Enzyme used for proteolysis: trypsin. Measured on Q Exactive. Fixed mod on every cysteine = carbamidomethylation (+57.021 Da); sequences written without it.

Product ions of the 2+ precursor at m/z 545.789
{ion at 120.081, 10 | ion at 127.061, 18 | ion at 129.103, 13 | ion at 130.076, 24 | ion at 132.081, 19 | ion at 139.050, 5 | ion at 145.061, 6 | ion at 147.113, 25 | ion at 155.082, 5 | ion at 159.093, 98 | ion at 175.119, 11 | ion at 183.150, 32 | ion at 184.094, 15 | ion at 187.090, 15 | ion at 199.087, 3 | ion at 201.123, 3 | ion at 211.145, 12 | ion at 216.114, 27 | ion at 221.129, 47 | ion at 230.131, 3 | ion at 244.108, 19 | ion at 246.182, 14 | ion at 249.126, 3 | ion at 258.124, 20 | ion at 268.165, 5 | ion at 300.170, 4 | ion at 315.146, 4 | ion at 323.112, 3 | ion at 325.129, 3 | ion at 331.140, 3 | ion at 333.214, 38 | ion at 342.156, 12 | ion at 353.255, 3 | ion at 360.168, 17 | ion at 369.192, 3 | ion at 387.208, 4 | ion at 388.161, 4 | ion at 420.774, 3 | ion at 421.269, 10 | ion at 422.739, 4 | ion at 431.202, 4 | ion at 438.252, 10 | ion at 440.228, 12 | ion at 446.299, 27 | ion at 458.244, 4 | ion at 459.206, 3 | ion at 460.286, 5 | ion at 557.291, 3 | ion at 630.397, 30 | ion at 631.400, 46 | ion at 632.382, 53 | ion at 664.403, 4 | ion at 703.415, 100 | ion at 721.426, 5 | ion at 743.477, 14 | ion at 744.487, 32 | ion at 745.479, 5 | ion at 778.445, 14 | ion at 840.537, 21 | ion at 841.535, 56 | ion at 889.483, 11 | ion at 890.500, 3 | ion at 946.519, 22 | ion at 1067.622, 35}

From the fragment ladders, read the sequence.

The precursor m/z of 545.789 at charge 2+ translates to a neutral mass of 1089.563 Da.

y fragments, read from the C-terminus, starting with one water and one proton (19.018):
y1 147.113: +128.095 = K
y2 246.182: +99.069 = V
y3 333.214: +87.032 = S
y4 446.299: +113.085 = L/I
y5 632.382: +186.083 = W
y6 703.415: +71.033 = A
y8 946.519: +243.104 = a mass that would fit D + K, or D + Q, or E + N, or G + W
From the last y ion to the intact peptide (MH+): 144.05 = a mass that would fit G + S

Start at 1.007 (a proton) and follow the b series from the N-terminus:
b2 145.061: +144.054 = a mass that would fit G + S
b4 388.161: +243.100 = a mass that would fit D + Q, or E + N, or G + W

So far the sequence reads [144.054][243.100]AWLSVK, with masses in place of the unread parts. L is written for L/I.

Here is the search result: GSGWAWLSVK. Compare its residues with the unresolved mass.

The gap of 144.054 is GS, calculated 144.053.
The gap of 243.100 is GW, calculated 243.101.
Peptide mass: 1089.561 Da (calculated).

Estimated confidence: 99%
Fragment annotation: y1-H2O = 129.103; b2 = 145.061; y1 = 147.113; imm(W) = 159.093; y2 = 246.182; internal GWA = 315.146; internal SGW = 331.140; y3 = 333.214; a4 = 360.168; b4 = 388.161; y4 = 446.299; internal AWLS = 458.244; internal WAWL = 557.291; y5 = 632.382; y6 = 703.415; y8 = 946.519